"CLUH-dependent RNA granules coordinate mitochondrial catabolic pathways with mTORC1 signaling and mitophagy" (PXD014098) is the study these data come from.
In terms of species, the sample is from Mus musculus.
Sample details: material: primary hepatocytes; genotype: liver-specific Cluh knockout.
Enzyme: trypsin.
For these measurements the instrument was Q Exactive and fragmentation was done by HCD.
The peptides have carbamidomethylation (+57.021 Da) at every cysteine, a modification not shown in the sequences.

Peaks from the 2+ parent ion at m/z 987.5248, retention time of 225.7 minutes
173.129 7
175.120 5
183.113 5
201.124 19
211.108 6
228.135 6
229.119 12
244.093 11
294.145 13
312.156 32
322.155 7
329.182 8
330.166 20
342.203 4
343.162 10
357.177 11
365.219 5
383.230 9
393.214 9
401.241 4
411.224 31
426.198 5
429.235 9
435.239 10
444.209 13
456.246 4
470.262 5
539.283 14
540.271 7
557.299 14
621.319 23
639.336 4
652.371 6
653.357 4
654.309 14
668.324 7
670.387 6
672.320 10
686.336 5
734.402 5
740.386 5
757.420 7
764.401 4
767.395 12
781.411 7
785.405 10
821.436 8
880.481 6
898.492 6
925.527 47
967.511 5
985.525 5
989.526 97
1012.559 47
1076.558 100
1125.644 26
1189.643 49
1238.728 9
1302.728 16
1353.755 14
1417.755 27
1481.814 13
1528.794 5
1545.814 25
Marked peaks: 175.12 y1 +R | 322.16 y2 +M[Oxidation] | 435.24 y3 +L | 621.32 y4 +W | 734.40 y5 +I | 821.44 y6 +S | 989.53 y8 +PA | 1076.56 y9 +S | 1189.64 y10 +L | 1302.73 y11 +L | 1417.76 y12 +D | 1545.81 y13 +Q | 229.12 b2 +EV | 330.17 b3 +T | 429.24 b4 +V | 557.30 b5 +Q | 672.32 b6 +D | 785.41 b7 +L | 898.49 b8 +L | 985.53 b9 +S | 925.53 y8-CH4SO | 1012.56 y9-CH4SO | 1125.64 y10-CH4SO | 1238.73 y11-CH4SO | 1353.76 y12-CH4SO | 1481.81 y13-CH4SO | 1528.79 y13-NH3 | 764.40 y13-H2O^2+ | 211.11 b2-H2O | 312.16 b3-H2O | 411.22 b4-H2O | 539.28 b5-H2O | 540.27 b5-NH3 | 654.31 b6-H2O | 767.40 b7-H2O | 880.48 b8-H2O | 967.51 b9-H2O | 201.12 a2 | 401.24 a4 | 228.14 internal VQ | 244.09 internal QD | 329.18 internal TVQ | 342.20 internal DLL | 343.16 internal VQD | 357.18 internal QDL | 444.21 internal TVQD | 456.25 internal VQDL | 470.26 internal QDLL
Sequences that fit:
#1 EVTVQDLLSPASIWLM[Oxidation]R (prob. 0.99)
Modifications: oxidation on M16; Formula: C88H144N22O27S; Calculated mass: 1973.0292 Da; Precursor mass error: +3.0 ppm; Explained intensity: 89%; Bond coverage: 14 of 16; Measured neutral mass: 1973.035 Da; Stretches of unproven order: E1-V2, P10-A11